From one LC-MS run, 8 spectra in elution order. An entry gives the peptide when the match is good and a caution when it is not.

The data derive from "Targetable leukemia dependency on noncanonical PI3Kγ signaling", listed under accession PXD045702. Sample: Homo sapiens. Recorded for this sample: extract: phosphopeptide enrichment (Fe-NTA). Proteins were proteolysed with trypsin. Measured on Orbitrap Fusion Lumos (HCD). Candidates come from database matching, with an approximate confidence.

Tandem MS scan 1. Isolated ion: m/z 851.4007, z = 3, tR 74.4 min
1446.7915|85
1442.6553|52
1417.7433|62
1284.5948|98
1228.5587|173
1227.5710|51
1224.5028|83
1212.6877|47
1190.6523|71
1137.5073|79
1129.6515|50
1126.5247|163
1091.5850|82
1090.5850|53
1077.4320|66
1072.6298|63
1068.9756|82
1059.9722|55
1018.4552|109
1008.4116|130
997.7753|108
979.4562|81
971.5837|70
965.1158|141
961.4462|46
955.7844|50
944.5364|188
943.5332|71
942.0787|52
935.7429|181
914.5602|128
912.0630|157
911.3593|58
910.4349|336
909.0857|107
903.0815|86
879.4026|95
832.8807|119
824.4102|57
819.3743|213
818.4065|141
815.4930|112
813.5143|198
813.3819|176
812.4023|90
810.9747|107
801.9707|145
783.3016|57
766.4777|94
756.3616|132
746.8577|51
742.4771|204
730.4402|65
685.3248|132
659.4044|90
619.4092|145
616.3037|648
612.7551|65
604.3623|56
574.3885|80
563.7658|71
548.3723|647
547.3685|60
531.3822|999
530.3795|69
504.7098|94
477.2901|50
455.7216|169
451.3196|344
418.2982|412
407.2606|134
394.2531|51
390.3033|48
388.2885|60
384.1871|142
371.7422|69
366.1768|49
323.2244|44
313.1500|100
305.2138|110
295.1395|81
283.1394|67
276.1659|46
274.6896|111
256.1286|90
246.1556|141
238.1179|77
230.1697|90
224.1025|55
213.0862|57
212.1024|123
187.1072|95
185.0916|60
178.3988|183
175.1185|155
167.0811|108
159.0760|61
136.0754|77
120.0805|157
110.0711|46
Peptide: [+304.2071]-LIPNATGTGTFS[+79.9663]PGAS[+79.9663]PGSEAR 99%
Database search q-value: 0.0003; Neutral mass: 2551.180 Da
Identified fragments: 120.0805 = immonium F | 175.1185 = y1 | 246.1556 = y2 | 283.1394 = int. PNA | 305.2138 = cleaved tag | 384.1871 = int. PNAT | 390.3033 = a1 | 418.2982 = b1 | 455.7216 = y10-H3PO4++ | 504.7098 = y10++ | 531.3822 = b2 | 612.7551 = y12-H3PO4++ | 616.3037 = y6 | 685.3248 = y7-H3PO4 | 742.4771 = b4 | 756.3616 = y8-H3PO4 | 783.3016 = y7 | 813.3819 = y9-H3PO4 | 813.5143 = b5 | 910.4349 = y10-H3PO4 | 911.3593 = y9 | 914.5602 = b6 | 971.5837 = b7 | 1008.4116 = y10 | 1072.6298 = b8 | 1077.4320 = y11-H3PO4 | 1129.6515 = b9 | 1212.6877 = b10-H2O | 1224.5028 = y12-H3PO4 | 1446.7915 = b12-H3PO4

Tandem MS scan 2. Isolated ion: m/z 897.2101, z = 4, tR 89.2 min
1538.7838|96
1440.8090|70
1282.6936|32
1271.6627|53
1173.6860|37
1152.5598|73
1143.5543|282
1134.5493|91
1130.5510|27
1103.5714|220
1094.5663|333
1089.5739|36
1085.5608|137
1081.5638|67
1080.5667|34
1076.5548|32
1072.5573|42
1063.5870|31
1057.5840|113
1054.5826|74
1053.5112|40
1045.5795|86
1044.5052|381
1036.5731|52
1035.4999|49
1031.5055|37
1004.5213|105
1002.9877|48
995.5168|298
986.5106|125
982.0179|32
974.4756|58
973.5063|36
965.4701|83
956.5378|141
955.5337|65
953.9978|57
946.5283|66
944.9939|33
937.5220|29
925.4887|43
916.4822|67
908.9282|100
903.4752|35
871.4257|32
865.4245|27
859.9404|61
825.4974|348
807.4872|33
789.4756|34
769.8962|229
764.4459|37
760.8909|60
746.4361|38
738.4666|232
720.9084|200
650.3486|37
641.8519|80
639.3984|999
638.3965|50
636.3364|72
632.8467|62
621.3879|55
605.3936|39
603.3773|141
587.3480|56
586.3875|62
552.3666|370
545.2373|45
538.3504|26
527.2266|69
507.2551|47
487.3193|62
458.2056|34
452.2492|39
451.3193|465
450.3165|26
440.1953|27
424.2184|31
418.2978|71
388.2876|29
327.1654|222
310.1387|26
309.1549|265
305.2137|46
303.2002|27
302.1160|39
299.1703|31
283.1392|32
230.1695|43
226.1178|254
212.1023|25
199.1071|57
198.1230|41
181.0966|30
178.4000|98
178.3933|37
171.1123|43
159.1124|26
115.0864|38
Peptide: [+304.2071]-LS[+79.9663]VGSVTSRPST[+79.9663]PTLGTPTPQTMSVSTK[+304.2071] 55% or [+304.2071]-LS[+79.9663]VGSVTSRPS[+79.9663]TPTLGTPTPQTMSVSTK[+304.2071] 30% or [+304.2071]-LSVGS[+79.9663]VTSRPST[+79.9663]PTLGTPTPQTMSVSTK[+304.2071] 5%
Same sequence; the site is what is uncertain.
Neutral mass: 3584.811 Da
Identified fragments under the best match: 171.1123 = int. LG | 181.0966 = int. PT-H2O | 198.1230 = int. PQ-CO | 199.1071 = int. PT | 226.1178 = int. PQ | 305.2137 = cleaved tag | 309.1549 = int. TPQ-H2O | 327.1654 = int. TPQ | 418.2978 = b1 | 424.2184 = int. PTPQ | 451.3193 = y1 | 458.2056 = int. PQTM | 487.3193 = b2-H3PO4 | 545.2373 = int. PQTMS | 552.3666 = y2 | 586.3875 = b3-H3PO4 | 587.3480 = b9-H3PO4++ | 621.3879 = y3-H2O | 632.8467 = y9-H2O++ | 636.3364 = b9++ | 639.3984 = y3 | 641.8519 = y9++ | 738.4666 = y4 | 769.8962 = b12-H3PO4++ | 807.4872 = y5-H2O | 825.4974 = y5 | 908.9282 = b14-H2O++ | 925.4887 = b15-H3PO4++ | 953.9978 = b16-H3PO4++ | 956.5378 = y6 | 965.4701 = b15-H2O++ | 974.4756 = b15++ | 1002.9877 = b16++ | 1004.5213 = b17-H3PO4++ | 1044.5052 = b17-H2O++ | 1053.5112 = b17++ | 1057.5840 = y7 | 1103.5714 = b19-H3PO4++ | 1143.5543 = b19-H2O++ | 1152.5598 = b19++ | 1173.6860 = b9-H3PO4 | 1271.6627 = b9 | 1282.6936 = y9 | 1538.7838 = b12-H3PO4

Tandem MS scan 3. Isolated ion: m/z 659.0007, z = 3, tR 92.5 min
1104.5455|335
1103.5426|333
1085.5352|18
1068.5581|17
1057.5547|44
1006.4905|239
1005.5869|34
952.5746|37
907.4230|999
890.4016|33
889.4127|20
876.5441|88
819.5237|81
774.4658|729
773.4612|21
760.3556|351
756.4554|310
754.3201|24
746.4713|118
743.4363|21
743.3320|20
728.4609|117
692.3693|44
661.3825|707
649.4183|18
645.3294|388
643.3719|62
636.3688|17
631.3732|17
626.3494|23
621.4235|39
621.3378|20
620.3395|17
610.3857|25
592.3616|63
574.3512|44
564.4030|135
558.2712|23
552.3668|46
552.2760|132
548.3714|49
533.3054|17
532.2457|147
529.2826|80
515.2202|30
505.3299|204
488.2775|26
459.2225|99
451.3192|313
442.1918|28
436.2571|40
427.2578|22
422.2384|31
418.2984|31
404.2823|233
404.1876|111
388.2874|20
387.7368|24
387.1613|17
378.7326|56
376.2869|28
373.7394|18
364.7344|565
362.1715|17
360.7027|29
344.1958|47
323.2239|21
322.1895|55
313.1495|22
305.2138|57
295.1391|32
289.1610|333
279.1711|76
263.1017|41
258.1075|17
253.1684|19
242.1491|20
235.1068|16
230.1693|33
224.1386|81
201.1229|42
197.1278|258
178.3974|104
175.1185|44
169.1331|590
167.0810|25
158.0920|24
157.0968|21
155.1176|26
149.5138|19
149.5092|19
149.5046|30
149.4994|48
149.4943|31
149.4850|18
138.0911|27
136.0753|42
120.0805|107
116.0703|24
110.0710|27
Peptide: [+304.2071]-VTSS[+79.9663]IPVFDLQDGGR 95%
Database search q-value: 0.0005; Neutral mass: 1973.980 Da
Identified fragments: 120.0805 = immonium F | 158.0920 = y1-NH3 | 169.1331 = int. PV-CO | 175.1185 = y1 | 197.1278 = int. PV | 235.1068 = int. FD-CO | 242.1491 = int. LQ | 263.1017 = int. FD | 289.1610 = y3 | 305.2138 = cleaved tag | 344.1958 = int. PVF | 362.1715 = int. VFD | 376.2869 = a1 | 387.1613 = y4-NH3 | 404.1876 = y4 | 404.2823 = b1 | 459.2225 = int. PVFD | 505.3299 = b2 | 515.2202 = y5-NH3 | 532.2457 = y5 | 552.2760 = y10++ | 574.3512 = b3-H2O | 592.3616 = b3 | 645.3294 = y6 | 661.3825 = b4-H3PO4 | 743.3320 = y7-NH3 | 760.3556 = y7 | 774.4658 = b5-H3PO4 | 889.4127 = y8-H2O | 890.4016 = y8-NH3 | 907.4230 = y8 | 1006.4905 = y9 | 1068.5581 = b7 | 1085.5352 = y10-H2O | 1103.5426 = y10 | 1104.5455 = y10 isotope

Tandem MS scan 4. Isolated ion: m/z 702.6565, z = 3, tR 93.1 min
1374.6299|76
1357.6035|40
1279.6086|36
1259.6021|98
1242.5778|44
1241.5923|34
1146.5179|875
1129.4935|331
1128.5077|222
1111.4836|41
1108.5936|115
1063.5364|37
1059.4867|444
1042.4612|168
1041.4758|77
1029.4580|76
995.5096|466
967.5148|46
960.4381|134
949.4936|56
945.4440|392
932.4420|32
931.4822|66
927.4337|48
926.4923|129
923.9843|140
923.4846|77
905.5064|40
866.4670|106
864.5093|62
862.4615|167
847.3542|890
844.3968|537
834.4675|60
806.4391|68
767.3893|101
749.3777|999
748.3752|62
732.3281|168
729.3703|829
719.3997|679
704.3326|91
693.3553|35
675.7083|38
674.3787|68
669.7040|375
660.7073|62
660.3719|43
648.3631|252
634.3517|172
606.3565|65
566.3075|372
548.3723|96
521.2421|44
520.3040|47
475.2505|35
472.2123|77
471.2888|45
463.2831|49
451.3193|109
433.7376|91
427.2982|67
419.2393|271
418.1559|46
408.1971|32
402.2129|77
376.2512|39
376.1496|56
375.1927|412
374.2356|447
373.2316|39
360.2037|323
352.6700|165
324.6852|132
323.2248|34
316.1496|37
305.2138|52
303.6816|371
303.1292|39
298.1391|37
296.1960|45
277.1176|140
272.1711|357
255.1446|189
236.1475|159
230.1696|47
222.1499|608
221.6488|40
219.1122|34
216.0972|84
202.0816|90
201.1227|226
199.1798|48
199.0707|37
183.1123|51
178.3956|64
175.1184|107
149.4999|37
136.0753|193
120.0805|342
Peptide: [+304.2071]-S[+79.9663]PYDISNTDYFFPR 99%
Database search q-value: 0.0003; Neutral mass: 2104.948 Da
Identified fragments: 120.0805 = immonium F | 136.0753 = immonium Y | 175.1184 = y1 | 183.1123 = int. IS-H2O | 201.1227 = int. IS | 202.0816 = int. SN | 216.0972 = int. NT | 255.1446 = y2-NH3 | 272.1711 = y2 | 298.1391 = int. DIS-H2O | 303.1292 = int. SNT | 305.2138 = cleaved tag | 316.1496 = int. DIS | 376.1496 = int. PYD | 402.2129 = y3-NH3 | 418.1559 = int. SNTD | 419.2393 = y3 | 471.2888 = b2-H3PO4 | 472.2123 = b1 | 521.2421 = y8-H2O++ | 566.3075 = y4 | 634.3517 = b3-H3PO4 | 704.3326 = a3 | 729.3703 = y5 | 732.3281 = b3 | 749.3777 = b4-H3PO4 | 844.3968 = y6 | 847.3542 = b4 | 862.4615 = b5-H3PO4 | 927.4337 = y7-H2O | 932.4420 = a5 | 945.4440 = y7 | 949.4936 = b6-H3PO4 | 960.4381 = b5 | 1029.4580 = b6-H2O | 1041.4758 = y8-H2O | 1042.4612 = y8-NH3 | 1059.4867 = y8 | 1063.5364 = b7-H3PO4 | 1128.5077 = y9-H2O | 1129.4935 = y9-NH3 | 1146.5179 = y9 | 1241.5923 = y10-H2O | 1242.5778 = y10-NH3 | 1259.6021 = y10 | 1279.6086 = b9-H3PO4 | 1357.6035 = y11-NH3 | 1374.6299 = y11

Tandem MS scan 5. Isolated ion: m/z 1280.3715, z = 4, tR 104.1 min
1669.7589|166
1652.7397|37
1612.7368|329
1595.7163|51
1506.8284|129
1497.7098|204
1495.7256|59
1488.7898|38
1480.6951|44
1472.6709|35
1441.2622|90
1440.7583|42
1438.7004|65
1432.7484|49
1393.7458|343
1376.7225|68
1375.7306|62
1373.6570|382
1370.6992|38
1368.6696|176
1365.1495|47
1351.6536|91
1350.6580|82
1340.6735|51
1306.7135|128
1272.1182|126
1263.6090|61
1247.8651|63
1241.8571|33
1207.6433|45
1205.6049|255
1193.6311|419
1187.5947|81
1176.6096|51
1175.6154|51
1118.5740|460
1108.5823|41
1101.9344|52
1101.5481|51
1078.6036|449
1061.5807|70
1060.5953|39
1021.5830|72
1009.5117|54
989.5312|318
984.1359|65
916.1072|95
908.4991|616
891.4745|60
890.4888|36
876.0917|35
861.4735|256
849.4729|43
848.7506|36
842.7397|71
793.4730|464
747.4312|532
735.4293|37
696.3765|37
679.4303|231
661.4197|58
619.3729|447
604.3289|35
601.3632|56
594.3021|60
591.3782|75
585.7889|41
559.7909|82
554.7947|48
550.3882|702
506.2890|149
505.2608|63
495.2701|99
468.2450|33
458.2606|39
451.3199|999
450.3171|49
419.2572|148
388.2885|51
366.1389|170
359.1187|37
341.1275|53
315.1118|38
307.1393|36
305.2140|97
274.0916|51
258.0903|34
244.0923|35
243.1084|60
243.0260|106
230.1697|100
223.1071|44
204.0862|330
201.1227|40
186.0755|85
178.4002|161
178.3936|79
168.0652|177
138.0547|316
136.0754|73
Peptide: [+304.2071]-NSIQNQESYEDGPC[+57.0215]TITSNK[+304.2071]NS[+79.9663]DNNLLSLDGLDNEVK[+304.2071] 40% or [+304.2071]-NSIQNQESYEDGPC[+57.0215]TITS[+79.9663]NK[+304.2071]NSDNNLLSLDGLDNEVK[+304.2071] 40% or [+304.2071]-NSIQNQESYEDGPC[+57.0215]TIT[+79.9663]SNK[+304.2071]NSDNNLLSLDGLDNEVK[+304.2071] 15%
Same sequence; the site is what is uncertain.
Neutral mass: 5117.457 Da
Identified fragments under the best match: 136.0754 = immonium Y | 201.1227 = int. SI | 243.1084 = int. QN | 244.0923 = int. NE | 258.0903 = int. PC[+57.0215] | 305.2140 = cleaved tag | 315.1118 = int. GPC[+57.0215] | 359.1187 = int. DNE | 419.2572 = b1 | 451.3199 = y1 | 506.2890 = b2 | 550.3882 = y2 | 591.3782 = a3 | 601.3632 = b3-H2O | 619.3729 = b3 | 661.4197 = y3-H2O | 679.4303 = y3 | 735.4293 = int. TSNK[+304.2071] | 747.4312 = b4 | 793.4730 = y4 | 861.4735 = b5 | 890.4888 = y5-H2O | 891.4745 = y5-NH3 | 908.4991 = y5 | 989.5312 = b6 | 1021.5830 = y6 | 1060.5953 = y7-H2O | 1061.5807 = y7-NH3 | 1078.6036 = y7 | 1101.5481 = b7-NH3 | 1118.5740 = b7 | 1175.6154 = y8-H2O | 1176.6096 = y8-NH3 | 1187.5947 = b8-H2O | 1193.6311 = y8 | 1205.6049 = b8 | 1306.7135 = y9 | 1340.6735 = a9 | 1350.6580 = b9-H2O | 1351.6536 = b9-NH3 | 1368.6696 = b9 | 1375.7306 = y10-H2O | 1376.7225 = y10-NH3 | 1393.7458 = y10 | 1440.7583 = y21-H3PO4++ | 1441.2622 = y21-H3PO4++ isotope | 1480.6951 = b10-NH3 | 1497.7098 = b10 | 1506.8284 = y11 | 1595.7163 = b11-NH3 | 1612.7368 = b11 | 1652.7397 = b12-NH3 | 1669.7589 = b12

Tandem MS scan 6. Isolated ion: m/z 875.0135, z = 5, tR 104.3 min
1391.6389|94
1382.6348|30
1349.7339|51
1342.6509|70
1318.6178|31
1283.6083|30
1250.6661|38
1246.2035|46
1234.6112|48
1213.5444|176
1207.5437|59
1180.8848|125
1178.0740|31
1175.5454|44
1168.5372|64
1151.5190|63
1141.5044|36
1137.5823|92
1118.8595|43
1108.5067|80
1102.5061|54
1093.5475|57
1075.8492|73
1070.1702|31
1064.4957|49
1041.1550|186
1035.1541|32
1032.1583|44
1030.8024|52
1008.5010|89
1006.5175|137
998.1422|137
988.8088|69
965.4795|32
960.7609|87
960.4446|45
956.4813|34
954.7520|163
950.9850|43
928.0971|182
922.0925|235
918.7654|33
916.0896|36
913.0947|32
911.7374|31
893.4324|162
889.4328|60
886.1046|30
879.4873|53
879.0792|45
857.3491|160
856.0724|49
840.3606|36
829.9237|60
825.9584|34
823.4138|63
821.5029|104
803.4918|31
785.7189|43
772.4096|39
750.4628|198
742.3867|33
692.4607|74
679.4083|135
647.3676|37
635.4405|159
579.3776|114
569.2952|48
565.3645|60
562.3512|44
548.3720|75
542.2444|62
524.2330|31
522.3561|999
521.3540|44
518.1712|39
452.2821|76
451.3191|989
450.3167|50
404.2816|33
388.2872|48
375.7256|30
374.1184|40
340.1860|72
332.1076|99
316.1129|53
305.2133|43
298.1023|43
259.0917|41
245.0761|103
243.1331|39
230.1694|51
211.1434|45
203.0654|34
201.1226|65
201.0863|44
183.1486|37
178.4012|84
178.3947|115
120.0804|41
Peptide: [+304.2071]-FLNAEGSGGIVGHDEIS[+79.9663]RC[+57.0215]S[+79.9663]LSEPLESDEADLAK[+304.2071] 40% or [+304.2071]-FLNAEGSGGIVGHDEISRC[+57.0215]S[+79.9663]LS[+79.9663]EPLESDEADLAK[+304.2071] 25% or [+304.2071]-FLNAEGSGGIVGHDEIS[+79.9663]RC[+57.0215]SLS[+79.9663]EPLESDEADLAK[+304.2071] 15% or [+304.2071]-FLNAEGSGGIVGHDEISRC[+57.0215]SLS[+79.9663]EPLES[+79.9663]DEADLAK[+304.2071] 10%
Same sequence; the site is what is uncertain.
Neutral mass: 4370.031 Da
Identified fragments under the best match: 120.0804 = immonium F | 183.1486 = int. PL-CO | 201.0863 = int. AE | 201.1226 = int. LS | 203.0654 = int. SD | 211.1434 = int. PL | 243.1331 = int. EI | 245.0761 = int. DE | 298.1023 = int. DEA-H2O | 305.2133 = cleaved tag | 316.1129 = int. DEA | 332.1076 = int. ESD | 340.1860 = int. EPL | 451.3191 = y1 | 452.2821 = b1 | 522.3561 = y2 | 542.2444 = int. PLESD | 565.3645 = b2 | 635.4405 = y3 | 679.4083 = b3 | 750.4628 = y4 | 772.4096 = b13++ | 803.4918 = y5-H2O | 821.5029 = y5 | 829.9237 = b14++ | 879.4873 = b5 | 950.9850 = b16++ | 960.7609 = b23+++ | 1006.5175 = b7-NH3 | 1030.8024 = b25+++ | 1137.5823 = b9 | 1246.2035 = b31+++ | 1250.6661 = b10 | 1283.6083 = b21-H3PO4++ | 1349.7339 = b11 | 1391.6389 = b23-H3PO4++

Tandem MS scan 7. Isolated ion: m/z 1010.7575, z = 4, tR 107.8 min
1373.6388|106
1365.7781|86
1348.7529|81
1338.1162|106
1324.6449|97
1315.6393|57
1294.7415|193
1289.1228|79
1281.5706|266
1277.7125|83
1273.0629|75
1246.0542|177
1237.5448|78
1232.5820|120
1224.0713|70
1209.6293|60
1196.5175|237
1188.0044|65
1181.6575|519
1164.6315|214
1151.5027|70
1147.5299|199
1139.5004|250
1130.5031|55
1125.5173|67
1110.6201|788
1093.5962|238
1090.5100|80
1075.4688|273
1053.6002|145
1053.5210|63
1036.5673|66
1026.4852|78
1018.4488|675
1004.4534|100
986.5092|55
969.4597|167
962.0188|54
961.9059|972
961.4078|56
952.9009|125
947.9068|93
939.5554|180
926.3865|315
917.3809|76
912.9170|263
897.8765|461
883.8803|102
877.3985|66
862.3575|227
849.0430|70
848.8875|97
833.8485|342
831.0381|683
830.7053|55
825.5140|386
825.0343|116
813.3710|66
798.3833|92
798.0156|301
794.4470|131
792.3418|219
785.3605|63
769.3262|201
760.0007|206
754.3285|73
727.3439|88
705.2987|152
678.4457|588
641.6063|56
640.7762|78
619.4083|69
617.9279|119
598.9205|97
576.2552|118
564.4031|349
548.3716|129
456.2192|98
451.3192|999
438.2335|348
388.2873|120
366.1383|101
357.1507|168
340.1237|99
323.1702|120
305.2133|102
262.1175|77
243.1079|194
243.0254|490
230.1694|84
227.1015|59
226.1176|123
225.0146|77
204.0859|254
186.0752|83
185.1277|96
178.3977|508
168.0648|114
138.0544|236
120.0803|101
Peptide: [+304.2071]-YRTS[+79.9663]GSDEEQEGAGAINQNVALAIAGNNFNLK[+304.2071] 45% or [+304.2071]-YRTSGS[+79.9663]DEEQEGAGAINQNVALAIAGNNFNLK[+304.2071] 40% or [+304.2071]-YRT[+79.9663]SGSDEEQEGAGAINQNVALAIAGNNFNLK[+304.2071] 15%
Same sequence; the site is what is uncertain.
Neutral mass: 4039.001 Da
Identified fragments under the best match: 120.0803 = immonium F | 185.1277 = int. AI | 243.1079 = int. NQ | 262.1175 = int. NF | 305.2133 = cleaved tag | 357.1507 = int. NQN | 451.3192 = y1 | 456.2192 = int. NQNV | 564.4031 = y2 | 576.2552 = b7++ | 640.7762 = b8++ | 678.4457 = y3 | 705.2987 = b9++ | 769.3262 = b10++ | 794.4470 = b4-H3PO4 | 813.3710 = b12-H3PO4++ | 825.5140 = y4 | 833.8485 = b11++ | 848.8875 = b13-H3PO4++ | 862.3575 = b12++ | 877.3985 = b14-H3PO4++ | 897.8765 = b13++ | 912.9170 = b15-H3PO4++ | 917.3809 = b14-H2O++ | 926.3865 = b14++ | 939.5554 = y5 | 952.9009 = b15-H2O++ | 961.9059 = b15++ | 969.4597 = b16-H3PO4++ | 1018.4488 = b16++ | 1026.4852 = b17-H3PO4++ | 1036.5673 = y6-NH3 | 1053.5210 = b7-H3PO4 | 1053.6002 = y6 | 1075.4688 = b17++ | 1090.5100 = b18-H3PO4++ | 1093.5962 = y7-NH3 | 1110.6201 = y7 | 1130.5031 = b18-H2O++ | 1139.5004 = b18++ | 1147.5299 = b19-H3PO4++ | 1151.5027 = b7 | 1164.6315 = y8-NH3 | 1181.6575 = y8 | 1188.0044 = b19-NH3++ | 1196.5175 = b19++ | 1232.5820 = b21-H3PO4++ | 1237.5448 = b20-NH3++ | 1246.0542 = b20++ | 1273.0629 = b21-NH3++ | 1277.7125 = y9-NH3 | 1281.5706 = b21++ | 1289.1228 = b22-H3PO4++ | 1294.7415 = y9 | 1324.6449 = b23-H3PO4++ | 1338.1162 = b22++ | 1348.7529 = y10-NH3 | 1365.7781 = y10 | 1373.6388 = b23++

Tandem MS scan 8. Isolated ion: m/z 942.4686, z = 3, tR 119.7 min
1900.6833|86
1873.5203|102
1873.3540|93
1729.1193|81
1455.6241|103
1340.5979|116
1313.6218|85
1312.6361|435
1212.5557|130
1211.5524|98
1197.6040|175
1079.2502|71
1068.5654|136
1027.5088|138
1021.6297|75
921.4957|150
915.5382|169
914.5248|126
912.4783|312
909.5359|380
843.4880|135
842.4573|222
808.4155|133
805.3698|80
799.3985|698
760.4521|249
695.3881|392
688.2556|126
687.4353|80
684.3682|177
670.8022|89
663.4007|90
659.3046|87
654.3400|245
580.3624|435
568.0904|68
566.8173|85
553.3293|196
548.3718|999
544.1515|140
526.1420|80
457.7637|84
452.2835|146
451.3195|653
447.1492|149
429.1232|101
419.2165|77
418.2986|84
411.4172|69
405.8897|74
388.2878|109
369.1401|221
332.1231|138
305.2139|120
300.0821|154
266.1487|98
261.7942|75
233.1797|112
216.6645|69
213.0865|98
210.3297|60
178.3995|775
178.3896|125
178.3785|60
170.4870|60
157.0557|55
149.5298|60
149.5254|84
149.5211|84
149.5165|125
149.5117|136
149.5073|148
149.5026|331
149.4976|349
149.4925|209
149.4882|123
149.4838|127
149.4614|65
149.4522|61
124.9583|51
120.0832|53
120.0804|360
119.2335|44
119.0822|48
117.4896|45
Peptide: [+304.2071]-DFSPGLFEDPSVAFAT[+79.9663]PDPK[+304.2071] 99%
Neutral mass: 2824.384 Da
Identified fragments: 120.0804 = immonium F | 305.2139 = cleaved tag | 451.3195 = y1 | 457.7637 = y6-H3PO4++ | 548.3718 = y2 | 566.8173 = y8-H3PO4++ | 654.3400 = b3 | 659.3046 = int. PGLFED | 663.4007 = y3 | 760.4521 = y4 | 808.4155 = b5 | 843.4880 = y5-H3PO4 | 914.5248 = y6-H3PO4 | 921.4957 = b6 | 1068.5654 = b7 | 1197.6040 = b8 | 1312.6361 = b9